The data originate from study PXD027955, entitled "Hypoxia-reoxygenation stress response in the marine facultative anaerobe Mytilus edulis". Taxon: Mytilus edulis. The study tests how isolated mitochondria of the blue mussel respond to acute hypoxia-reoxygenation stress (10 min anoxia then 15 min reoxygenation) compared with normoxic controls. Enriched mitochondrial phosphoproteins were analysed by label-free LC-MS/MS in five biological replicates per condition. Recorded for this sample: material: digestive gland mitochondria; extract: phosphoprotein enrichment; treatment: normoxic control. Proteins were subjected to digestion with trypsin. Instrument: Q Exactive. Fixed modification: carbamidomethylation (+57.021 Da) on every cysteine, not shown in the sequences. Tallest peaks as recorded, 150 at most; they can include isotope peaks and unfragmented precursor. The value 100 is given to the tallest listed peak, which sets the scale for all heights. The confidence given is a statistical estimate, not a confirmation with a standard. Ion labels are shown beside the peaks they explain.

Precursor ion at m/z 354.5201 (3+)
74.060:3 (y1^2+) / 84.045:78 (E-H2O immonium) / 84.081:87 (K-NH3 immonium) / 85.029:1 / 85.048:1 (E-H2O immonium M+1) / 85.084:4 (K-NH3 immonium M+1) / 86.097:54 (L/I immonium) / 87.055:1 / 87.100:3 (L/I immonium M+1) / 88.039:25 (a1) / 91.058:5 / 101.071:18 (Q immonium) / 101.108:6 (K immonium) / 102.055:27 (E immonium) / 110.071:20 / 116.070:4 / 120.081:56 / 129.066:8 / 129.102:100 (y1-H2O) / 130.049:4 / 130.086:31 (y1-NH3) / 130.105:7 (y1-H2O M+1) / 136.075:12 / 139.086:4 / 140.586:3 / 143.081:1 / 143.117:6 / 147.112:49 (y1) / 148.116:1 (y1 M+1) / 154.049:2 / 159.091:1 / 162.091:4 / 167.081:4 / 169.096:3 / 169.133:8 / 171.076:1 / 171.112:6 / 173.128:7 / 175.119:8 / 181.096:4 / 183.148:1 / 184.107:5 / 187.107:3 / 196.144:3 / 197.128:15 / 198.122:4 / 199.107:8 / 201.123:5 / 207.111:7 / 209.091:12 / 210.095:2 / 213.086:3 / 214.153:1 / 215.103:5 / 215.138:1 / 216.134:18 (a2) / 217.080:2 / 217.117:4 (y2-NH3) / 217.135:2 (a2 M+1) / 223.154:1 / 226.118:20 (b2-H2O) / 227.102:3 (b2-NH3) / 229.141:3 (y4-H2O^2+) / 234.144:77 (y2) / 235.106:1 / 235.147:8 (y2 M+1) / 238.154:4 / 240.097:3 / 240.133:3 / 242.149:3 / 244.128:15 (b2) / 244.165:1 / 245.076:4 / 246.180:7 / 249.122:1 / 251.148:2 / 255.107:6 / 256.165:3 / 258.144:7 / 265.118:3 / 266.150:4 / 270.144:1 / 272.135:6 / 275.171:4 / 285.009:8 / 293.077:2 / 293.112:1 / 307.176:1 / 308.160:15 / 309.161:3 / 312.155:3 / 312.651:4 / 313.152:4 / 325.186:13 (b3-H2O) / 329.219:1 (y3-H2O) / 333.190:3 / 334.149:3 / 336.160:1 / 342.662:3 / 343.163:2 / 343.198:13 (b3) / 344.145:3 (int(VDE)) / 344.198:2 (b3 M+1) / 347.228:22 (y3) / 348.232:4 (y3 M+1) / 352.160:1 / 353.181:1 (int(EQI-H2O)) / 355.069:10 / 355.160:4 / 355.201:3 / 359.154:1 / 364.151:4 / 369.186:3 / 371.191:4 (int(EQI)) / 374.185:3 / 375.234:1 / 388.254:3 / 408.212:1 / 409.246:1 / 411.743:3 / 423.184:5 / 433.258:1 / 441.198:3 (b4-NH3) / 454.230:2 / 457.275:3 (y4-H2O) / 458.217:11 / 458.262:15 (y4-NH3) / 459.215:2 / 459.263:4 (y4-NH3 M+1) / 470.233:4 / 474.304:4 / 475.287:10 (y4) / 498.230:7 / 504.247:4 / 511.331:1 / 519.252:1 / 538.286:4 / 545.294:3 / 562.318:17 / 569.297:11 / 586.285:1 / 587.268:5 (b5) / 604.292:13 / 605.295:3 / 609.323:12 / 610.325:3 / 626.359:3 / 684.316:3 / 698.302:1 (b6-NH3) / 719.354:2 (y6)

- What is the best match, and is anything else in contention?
  DKVDEQISK (confidence 0.99)